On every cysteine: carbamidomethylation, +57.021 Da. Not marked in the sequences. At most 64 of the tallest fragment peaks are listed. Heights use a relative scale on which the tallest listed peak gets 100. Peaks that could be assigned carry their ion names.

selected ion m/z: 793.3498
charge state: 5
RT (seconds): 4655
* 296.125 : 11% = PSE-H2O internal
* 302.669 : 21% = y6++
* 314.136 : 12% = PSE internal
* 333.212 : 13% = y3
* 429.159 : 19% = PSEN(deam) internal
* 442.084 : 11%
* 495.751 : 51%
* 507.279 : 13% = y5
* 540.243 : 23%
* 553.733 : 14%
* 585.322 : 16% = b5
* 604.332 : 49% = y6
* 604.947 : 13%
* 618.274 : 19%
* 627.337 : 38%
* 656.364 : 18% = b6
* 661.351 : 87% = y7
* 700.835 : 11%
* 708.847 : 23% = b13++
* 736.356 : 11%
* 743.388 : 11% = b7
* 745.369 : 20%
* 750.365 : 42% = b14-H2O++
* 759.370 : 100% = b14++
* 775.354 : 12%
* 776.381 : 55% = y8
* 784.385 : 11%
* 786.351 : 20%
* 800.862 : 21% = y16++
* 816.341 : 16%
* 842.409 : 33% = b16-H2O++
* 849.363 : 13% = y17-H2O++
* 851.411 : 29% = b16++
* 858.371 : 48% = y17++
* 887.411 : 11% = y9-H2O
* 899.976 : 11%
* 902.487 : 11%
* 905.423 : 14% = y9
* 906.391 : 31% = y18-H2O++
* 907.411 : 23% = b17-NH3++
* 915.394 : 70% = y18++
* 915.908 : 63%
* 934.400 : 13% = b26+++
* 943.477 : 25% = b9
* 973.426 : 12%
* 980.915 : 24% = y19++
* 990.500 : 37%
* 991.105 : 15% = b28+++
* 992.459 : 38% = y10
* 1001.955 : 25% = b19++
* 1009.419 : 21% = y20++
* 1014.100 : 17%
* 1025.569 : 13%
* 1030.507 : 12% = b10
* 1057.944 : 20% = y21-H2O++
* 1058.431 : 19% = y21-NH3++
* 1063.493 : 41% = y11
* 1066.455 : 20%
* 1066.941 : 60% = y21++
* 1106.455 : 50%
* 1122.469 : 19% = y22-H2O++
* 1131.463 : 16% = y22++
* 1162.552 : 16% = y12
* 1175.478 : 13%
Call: VIEKDASEASKEETPSEN(deam)GMNN(deam)GDHEVASEDGPSSVSK
Probability: 95%
Modifications: deamidation on N18 and deamidation on N22 | Monoisotopic mass: 3961.7131 Da | Share of listed intensity explained: 69% | Cleavages seen: 23 of 37 | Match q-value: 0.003

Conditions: Enzymatic digestion was performed using trypsin. Source instrument: Q Exactive.